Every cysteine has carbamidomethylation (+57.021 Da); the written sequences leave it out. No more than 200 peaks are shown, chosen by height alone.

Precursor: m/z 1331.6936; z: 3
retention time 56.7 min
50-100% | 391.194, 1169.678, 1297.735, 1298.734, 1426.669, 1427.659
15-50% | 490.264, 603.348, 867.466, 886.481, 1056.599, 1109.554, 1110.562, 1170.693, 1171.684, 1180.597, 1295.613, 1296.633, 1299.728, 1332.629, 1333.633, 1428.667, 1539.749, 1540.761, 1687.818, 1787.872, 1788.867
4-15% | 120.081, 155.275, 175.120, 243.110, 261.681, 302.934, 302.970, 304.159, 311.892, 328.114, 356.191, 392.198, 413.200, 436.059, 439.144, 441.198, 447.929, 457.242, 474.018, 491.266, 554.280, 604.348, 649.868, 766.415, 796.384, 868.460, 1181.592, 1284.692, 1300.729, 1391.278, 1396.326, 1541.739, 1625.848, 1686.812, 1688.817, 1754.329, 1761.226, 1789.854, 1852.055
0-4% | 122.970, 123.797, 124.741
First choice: MTVVGRLEGLIQPDDLINQLTFIMDANQTYLVSER
How sure: almost certain
Modified residues: none
Chemical formula: C175H286N46O56S2
Theoretical neutral mass: 3992.0387 Da
Error: +5.1 ppm
Taxon: Homo sapiens
Measured neutral mass: 3992.059 Da
Stretches of unproven order: M1-E8, G9-L10, P13-L20, N27-Q28
Peak identities: 391.194 y3 | 1297.735 b12 | 1298.734 b12 isotope | 1426.669 y12 | 1169.678 b11 | 1109.554 y9 | 1295.613 y11 | 1539.749 y13 | 1540.761 y13 isotope | 1788.867 y15 isotope | 603.348 y5 | 1299.728 b12 2nd isotope | 490.264 y4 | 1787.872 y15 | 886.481 b8 | 1180.597 y10 | 867.466 y7 | 1056.599 b10 | 1110.562 y9 isotope | 604.348 y5 isotope | 1181.592 y10 isotope | 175.120 y1 | 1300.729 b12 3rd isotope | 356.191 int. INQ | 1686.812 y14 | 441.198 int. PDDL | 766.415 y6 | 328.114 int. PDD | 554.280 int. PDDLI | 491.266 y4 isotope | 392.198 y3 isotope | 457.242 int. NQLT | 120.081 imm(F) | 243.110 int. NQ | 304.159 y2

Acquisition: This one is from Homo sapiens. Proteolysis: trypsin. Fragmented using HCD.